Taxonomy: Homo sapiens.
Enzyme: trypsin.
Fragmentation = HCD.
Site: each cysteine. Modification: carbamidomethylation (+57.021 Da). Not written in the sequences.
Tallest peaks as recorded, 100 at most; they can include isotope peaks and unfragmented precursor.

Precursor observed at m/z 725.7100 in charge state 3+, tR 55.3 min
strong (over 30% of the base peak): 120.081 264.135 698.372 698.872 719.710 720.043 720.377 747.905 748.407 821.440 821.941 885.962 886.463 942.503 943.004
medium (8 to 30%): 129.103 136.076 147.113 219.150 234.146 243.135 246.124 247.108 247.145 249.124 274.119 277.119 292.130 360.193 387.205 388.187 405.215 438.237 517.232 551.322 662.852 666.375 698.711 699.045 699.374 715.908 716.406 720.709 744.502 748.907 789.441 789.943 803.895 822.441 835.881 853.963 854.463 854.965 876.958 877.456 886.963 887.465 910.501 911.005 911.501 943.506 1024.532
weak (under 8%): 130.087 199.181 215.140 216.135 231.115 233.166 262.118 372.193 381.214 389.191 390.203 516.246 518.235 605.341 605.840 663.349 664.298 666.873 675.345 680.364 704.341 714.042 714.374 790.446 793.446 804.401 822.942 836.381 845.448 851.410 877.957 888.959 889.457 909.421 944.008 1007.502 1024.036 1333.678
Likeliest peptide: QYIEFVADRLM(+15.99)LELGFSK
Estimated probability: 0.99
Calculated mass: 2174.1082 Da | Mass error: -0.0 ppm | Intensity explained: 88% | Measured neutral mass: 2174.108 Da | Residues whose order the peaks leave open: R9-M11
Assigned peaks: 147.113 -> y1 | 234.146 -> y2 | 381.214 -> y3 | 438.237 -> y4 | 551.322 -> y5 | 680.364 -> y6 | 793.446 -> y7 | 605.341 -> y10++ | 662.852 -> y11++ | 698.372 -> y12++ | 747.905 -> y13++ | 821.440 -> y14++ | 885.962 -> y15++ | 942.503 -> y16++ | 1024.036 -> y17++ | 292.130 -> b2 | 405.215 -> b3 | 129.103 -> y1-H2O | 130.087 -> y1-NH3 | 216.135 -> y2-H2O | 666.375 -> y12-CH4SO++ | 715.908 -> y13-CH4SO++ | 789.441 -> y14-CH4SO++ | 853.963 -> y15-CH4SO++ | 876.958 -> y15-H2O++ | 910.501 -> y16-CH4SO++ | 274.119 -> b2-H2O | 387.205 -> b3-H2O | 388.187 -> b3-NH3 | 516.246 -> b4-H2O | 517.232 -> b4-NH3 | 664.298 -> b5-NH3 | 888.959 -> b15-H2O++ | 889.457 -> b15-NH3++ | 264.135 -> a2 | 719.710 -> p-H2O+++ | 215.140 -> IE-CO internal | 219.150 -> FV-CO internal | 243.135 -> IE internal | 247.145 -> FV internal | 249.124 -> EF-CO internal | 277.119 -> EF internal | 372.193 -> IEF-H2O internal | 390.203 -> IEF internal | 120.081 -> immonium F | 136.076 -> immonium Y | 389.191 -> b3-NH3 isotope | 518.235 -> b4-NH3 isotope | 605.840 -> y10++ isotope | 663.349 -> y11++ isotope | 666.873 -> y12-CH4SO++ isotope | 698.872 -> y12++ isotope | 699.374 -> y12++ 2nd isotope | 716.406 -> y13-CH4SO++ isotope | 720.043 -> p-H2O+++ isotope | 720.377 -> p-H2O+++ 2nd isotope | 720.709 -> p-H2O+++ 3rd isotope | 748.407 -> y13++ isotope | 748.907 -> y13++ 2nd isotope | 789.943 -> y14-CH4SO++ isotope | 790.446 -> y14-CH4SO++ 2nd isotope | 821.941 -> y14++ isotope | 822.441 -> y14++ 2nd isotope | 822.942 -> y14++ 3rd isotope | 854.463 -> y15-CH4SO++ isotope | 854.965 -> y15-CH4SO++ 2nd isotope | 877.456 -> y15-H2O++ isotope | 877.957 -> y15-H2O++ 2nd isotope | 886.463 -> y15++ isotope | 886.963 -> y15++ 2nd isotope | 887.465 -> y15++ 3rd isotope | 911.005 -> y16-CH4SO++ isotope | 911.501 -> y16-CH4SO++ 2nd isotope | 943.004 -> y16++ isotope | 943.506 -> y16++ 2nd isotope | 944.008 -> y16++ 3rd isotope | 1024.532 -> y17++ isotope